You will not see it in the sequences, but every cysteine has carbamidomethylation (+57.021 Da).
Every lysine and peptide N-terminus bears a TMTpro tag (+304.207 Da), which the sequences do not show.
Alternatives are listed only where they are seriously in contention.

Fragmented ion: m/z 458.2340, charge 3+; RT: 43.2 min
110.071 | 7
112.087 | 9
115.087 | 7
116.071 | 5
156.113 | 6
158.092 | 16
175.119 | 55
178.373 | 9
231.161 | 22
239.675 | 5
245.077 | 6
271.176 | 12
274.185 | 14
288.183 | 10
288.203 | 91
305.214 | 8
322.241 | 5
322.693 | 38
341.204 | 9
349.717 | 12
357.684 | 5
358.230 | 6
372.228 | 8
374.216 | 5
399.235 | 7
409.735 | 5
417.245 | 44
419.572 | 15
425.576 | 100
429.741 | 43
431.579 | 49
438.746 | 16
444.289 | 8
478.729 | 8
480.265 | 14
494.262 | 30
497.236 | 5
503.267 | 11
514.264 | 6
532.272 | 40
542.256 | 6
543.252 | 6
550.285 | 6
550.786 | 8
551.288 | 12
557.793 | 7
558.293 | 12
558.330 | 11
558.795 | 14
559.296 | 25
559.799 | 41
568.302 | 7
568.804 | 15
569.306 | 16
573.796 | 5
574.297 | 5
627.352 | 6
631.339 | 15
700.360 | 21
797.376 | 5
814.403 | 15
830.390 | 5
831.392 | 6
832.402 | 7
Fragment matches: 112.09 = immonium R-NH3; 158.09 = y1-NH3+; 175.12 = y1+; 231.16 = b1++; 245.08 = internal DE; 271.18 = y2-NH3+; 288.18 = b2++; 288.20 = y2+; 305.21 = cleaved tag; 322.69 = b3-H3PO4++; 372.23 = b4-H3PO4++; 399.24 = y3-H2O+; 417.25 = y3+; 425.58 = precursor-H3PO4+++; 429.74 = b5-H3PO4++; 478.73 = b5++; 494.26 = b6-H3PO4++; 514.26 = y4-H2O+; 532.27 = y4+; 543.25 = b6++; 558.33 = b2-NH3+; 631.34 = y5+; 700.36 = y6-H3PO4+; 814.40 = y7-H3PO4+
Shortlist:
1. RNS[Phospho]VDELR - high
Modifications: phosphorylation on S3
Elemental formula: C47[13C]7H95N16[15N]2O21P
Calculated monoisotopic mass: 1371.6832 Da
Share of listed intensity explained: 59%
Bonds covered: 7 of 7
Taxon: Mus musculus
Measured neutral mass: 1371.680 Da

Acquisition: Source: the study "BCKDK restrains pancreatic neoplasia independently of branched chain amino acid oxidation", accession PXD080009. The sample was taken from Mus musculus. Sample conditions: material: pancreas tissue; extract: phosphopeptide enrichment (Fe-NTA). The proteins had been digested by trypsin. Measured on Orbitrap Fusion Lumos (HCD).